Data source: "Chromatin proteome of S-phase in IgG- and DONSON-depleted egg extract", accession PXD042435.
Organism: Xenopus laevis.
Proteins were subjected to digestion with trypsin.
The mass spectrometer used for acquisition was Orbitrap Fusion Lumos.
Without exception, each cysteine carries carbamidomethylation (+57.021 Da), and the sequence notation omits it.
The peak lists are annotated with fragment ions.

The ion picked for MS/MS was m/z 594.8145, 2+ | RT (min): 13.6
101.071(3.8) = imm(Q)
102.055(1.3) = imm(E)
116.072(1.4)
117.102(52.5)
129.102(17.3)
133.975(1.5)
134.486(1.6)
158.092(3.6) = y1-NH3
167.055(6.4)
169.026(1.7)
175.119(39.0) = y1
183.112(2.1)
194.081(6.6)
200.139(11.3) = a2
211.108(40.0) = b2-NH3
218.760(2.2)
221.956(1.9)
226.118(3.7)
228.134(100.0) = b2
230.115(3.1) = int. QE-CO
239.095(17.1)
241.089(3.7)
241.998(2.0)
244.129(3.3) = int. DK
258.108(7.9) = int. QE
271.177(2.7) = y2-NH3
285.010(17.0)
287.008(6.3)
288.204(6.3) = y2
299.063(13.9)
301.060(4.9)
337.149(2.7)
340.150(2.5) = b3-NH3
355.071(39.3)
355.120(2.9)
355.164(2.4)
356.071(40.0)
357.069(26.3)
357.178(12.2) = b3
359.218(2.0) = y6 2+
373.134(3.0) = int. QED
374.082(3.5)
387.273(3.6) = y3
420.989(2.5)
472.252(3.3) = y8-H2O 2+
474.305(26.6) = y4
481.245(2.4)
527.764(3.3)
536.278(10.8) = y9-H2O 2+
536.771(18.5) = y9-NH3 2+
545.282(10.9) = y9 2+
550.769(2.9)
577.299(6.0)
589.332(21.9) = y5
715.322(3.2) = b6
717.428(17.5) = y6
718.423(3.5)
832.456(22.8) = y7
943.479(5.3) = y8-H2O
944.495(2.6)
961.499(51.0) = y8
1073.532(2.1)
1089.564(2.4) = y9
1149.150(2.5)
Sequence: VQEDKDSVLR (0.99)
Calculated mass: 1187.6146 Da
Explained intensity: 59%
Protein: Nuclear pore complex protein Nup93 (nup93, Q7ZX96)
Protein's organism: Xenopus laevis
Residues the ladder does not order: none